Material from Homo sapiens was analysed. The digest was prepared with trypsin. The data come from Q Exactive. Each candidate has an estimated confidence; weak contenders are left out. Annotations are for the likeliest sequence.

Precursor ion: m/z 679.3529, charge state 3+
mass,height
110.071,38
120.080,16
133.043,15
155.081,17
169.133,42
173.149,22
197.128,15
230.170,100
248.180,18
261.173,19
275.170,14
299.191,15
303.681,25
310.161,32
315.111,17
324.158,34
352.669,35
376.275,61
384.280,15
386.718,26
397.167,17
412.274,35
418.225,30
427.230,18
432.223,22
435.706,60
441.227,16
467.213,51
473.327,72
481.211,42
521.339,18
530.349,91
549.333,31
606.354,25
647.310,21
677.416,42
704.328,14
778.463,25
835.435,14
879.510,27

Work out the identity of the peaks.
110.071 → imm H
120.080 → imm F
133.043 → imm C(cam)
155.081 → int. GP
169.133 → int. PV-CO
197.128 → int. PV
230.170 → whole tag
275.170 → b3-H3PO4 2+
303.681 → b4-H3PO4 2+
315.111 → int. GPC(+57.02)
324.158 → b3 2+
352.669 → b4 2+
376.275 → y1
397.167 → b1
412.274 → b2-H3PO4
432.223 → b6-H3PO4 2+
473.327 → y2
481.211 → b6 2+
530.349 → y3
549.333 → b3-H3PO4
606.354 → b4-H3PO4
647.310 → b3
677.416 → y4
704.328 → b4
778.463 → y5
879.510 → y6

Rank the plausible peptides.
(+229.16)-S(+79.97)LHGPC(+57.02)PVTTFGPK(+229.16)
Estimated confidence: 99%

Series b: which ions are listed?
b1, b3, b4 and b6.

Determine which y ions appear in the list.
y1, y2, y3, y4, y5 and y6.